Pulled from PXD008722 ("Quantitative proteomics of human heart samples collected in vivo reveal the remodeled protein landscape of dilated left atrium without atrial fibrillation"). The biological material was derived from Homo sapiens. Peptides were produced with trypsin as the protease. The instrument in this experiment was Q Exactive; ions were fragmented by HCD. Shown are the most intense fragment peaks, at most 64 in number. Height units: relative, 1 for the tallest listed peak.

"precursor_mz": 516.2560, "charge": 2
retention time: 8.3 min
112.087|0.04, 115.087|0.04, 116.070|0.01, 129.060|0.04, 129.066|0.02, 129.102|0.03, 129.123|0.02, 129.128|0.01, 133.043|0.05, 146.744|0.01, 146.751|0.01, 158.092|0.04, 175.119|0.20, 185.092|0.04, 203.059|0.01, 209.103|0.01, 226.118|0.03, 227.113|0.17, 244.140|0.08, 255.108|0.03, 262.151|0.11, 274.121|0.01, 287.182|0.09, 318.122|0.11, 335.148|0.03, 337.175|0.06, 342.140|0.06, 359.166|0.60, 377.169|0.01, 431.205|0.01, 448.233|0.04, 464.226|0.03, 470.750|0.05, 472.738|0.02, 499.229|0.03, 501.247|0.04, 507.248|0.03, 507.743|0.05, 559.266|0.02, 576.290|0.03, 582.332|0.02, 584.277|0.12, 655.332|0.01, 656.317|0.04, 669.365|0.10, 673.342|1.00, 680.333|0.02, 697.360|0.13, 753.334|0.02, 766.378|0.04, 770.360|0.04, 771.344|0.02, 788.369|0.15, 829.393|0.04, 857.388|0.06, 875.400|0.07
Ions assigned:
* 673.342 = y5+
* 359.166 = b3+
* 175.119 = y1+
* 227.113 = b2-NH3+
* 788.369 = y6+
* 697.360 = b6+
* 584.277 = b5+
* 318.122 = y2-NH3+
* 669.365 = a6+
* 244.140 = b2+
* 857.388 = b7+
* 342.140 = b3-NH3+
* 337.175 = y5++
* 507.743 = precursor-NH3++
* 133.043 = Imm-C(cam)
* 770.360 = y6-H2O+
* 112.087 = Imm-R-NH3
* 656.317 = y5-NH3+
* 158.092 = y1-NH3+
* 829.393 = a7+
* 448.233 = y3+
* 335.148 = y2+
* 464.226 = y7-NH3++
* 576.290 = y4+
* 226.118 = internal PQ
* 507.248 = precursor-H2O++
* 499.229 = internal PQLC[Carbamidomethyl]
* 680.333 = b6-NH3+
* 472.738 = y7++
* 559.266 = y4-NH3+
* 771.344 = y6-NH3+
* 431.205 = y3-NH3+
* 274.121 = internal LC[Carbamidomethyl]
Peptide call: SRDPQLC[Carbamidomethyl]R, probability 99%
Modifications: carbamidomethylation on C7 | Elemental formula: C40H70N16O14S | Share of listed intensity explained: 82% | Bond coverage: 7 of 7 | Protein's organism: Homo sapiens | Measured neutral mass: 1030.497 Da